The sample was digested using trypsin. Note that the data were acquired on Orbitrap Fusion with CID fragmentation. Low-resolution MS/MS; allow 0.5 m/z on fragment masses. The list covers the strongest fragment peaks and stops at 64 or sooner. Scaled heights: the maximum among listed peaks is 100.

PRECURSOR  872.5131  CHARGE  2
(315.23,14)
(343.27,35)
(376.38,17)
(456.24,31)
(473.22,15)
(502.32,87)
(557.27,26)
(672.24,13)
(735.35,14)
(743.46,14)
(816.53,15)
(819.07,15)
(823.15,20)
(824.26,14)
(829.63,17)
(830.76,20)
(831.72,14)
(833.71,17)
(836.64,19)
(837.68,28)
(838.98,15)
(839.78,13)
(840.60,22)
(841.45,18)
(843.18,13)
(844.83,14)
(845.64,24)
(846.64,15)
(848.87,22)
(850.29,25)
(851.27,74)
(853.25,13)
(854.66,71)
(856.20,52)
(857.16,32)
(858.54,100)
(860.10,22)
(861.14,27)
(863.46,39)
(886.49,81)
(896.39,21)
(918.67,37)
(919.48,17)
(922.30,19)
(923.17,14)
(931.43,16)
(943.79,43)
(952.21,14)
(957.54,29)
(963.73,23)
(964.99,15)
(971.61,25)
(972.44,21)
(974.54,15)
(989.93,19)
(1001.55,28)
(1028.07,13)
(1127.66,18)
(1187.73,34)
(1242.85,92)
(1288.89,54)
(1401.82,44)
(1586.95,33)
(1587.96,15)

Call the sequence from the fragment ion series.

The precursor appears at m/z 872.5131 with charge 2+; its neutral mass is 1743.012 Da.

For the y series, read from the C-terminus and start from water plus a proton (19.018):
y ion 502.32: +483.30 = an unassigned stretch
y ion 886.49: +384.17 = an unassigned stretch
y ion 1001.55: +115.06 = D
y ion 1187.73: +186.18 = W
y ion 1288.89: +101.16 = T
y ion 1401.82: +112.93 = L/I
Remainder from the last y ion to MH+: 342.20 = L/I with the terminal +229.16

b series | from N-terminus | start H+ (1.007):
b1 343.27: +342.26 = L/I with the terminal +229.16
b2 456.24: +112.97 = L/I
b3 557.27: +101.03 = T
b4 743.46: +186.19 = W
b5 858.54: +115.08 = D
b6 957.54: +99.00 = V
b ion 1127.66: +170.12 = perhaps A + V, or G + L/I (order unknown)

The complement of y 502.32 lies 115.05 from b 1127.66: D

The steps fix (tmt)-LLTWDV<gap 170.12>D<gap 483.30>, where a mass stands for residues that they leave open. Any L could be I.

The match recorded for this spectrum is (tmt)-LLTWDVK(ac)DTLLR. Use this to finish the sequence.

Gap 170.12 -> K(ac) (170.106)
Gap 483.30 -> TLLR (483.317)
Its calculated mass is 1743.013 Da, and the precursor gives 1743.012.

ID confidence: 99%
Interpreted peaks: a1 = 315.23; b1 = 343.27; b2 = 456.24; y4 = 502.32; b3 = 557.27; b4 = 743.46; b5-H2O = 840.60; b5 = 858.54; parent-H2O(2+) = 863.46; y7 = 886.49; b6 = 957.54; y8 = 1001.55; b7 = 1127.66; y9 = 1187.73; y10 = 1288.89; y11 = 1401.82